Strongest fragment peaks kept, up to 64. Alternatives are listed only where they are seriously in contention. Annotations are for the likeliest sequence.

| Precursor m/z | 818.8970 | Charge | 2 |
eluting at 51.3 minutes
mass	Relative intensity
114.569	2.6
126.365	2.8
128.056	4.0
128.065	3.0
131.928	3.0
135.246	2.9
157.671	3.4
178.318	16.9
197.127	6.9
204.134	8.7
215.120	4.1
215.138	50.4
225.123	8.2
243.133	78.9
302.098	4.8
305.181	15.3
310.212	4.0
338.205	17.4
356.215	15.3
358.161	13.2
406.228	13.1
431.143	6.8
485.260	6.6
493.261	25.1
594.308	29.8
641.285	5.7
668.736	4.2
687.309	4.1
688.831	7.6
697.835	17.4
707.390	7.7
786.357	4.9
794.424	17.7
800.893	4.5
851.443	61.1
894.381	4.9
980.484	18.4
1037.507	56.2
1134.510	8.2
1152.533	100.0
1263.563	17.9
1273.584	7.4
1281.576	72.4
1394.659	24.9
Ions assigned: 204.13 (y2 +GK), 305.18 (y3 +T), 406.23 (y4 +T), 493.26 (y5 +S), 594.31 (y6 +T), 707.39 (y7 +L), 794.42 (y8 +S), 851.44 (y9 +G), 980.48 (y10 +E), 1037.51 (y11 +G), 1152.53 (y12 +D), 1281.58 (y13 +E), 641.29 (y13++), 1394.66 (y14 +L), 697.84 (y14++), 243.13 (b2 +EL), 356.22 (b3 +L), 485.26 (b4 +E), 786.36 (b7 +DGE), 1263.56 (y13-H2O), 688.83 (y14-H2O++), 225.12 (b2-H2O), 338.21 (b3-H2O), 215.14 (a2), 302.10 (internal-EDG), 358.16 (internal-LED), 431.14 (internal-EDGE)
Ranked matches:
#1 ELLEDGEGSLTSTTGK | confident
PTMs: none
Elemental formula: C67H113N17O30
Monoisotopic mass: 1635.7839 Da
Precursor mass error: -2.7 ppm
Explained intensity: 89%
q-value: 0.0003
Residues the ladder does not order: E1-L2, G15-K16

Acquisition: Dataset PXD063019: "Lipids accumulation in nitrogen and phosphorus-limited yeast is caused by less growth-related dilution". The study covers Yarrowia lipolytica and Rhodotorula toruloides. Experimental condition: strain: IFO0880; material: cells; method: label-free data-dependent acquisition, Orbitrap Fusion Lumos. Proteins were digested with trypsin. Which fragmentation method? HCD.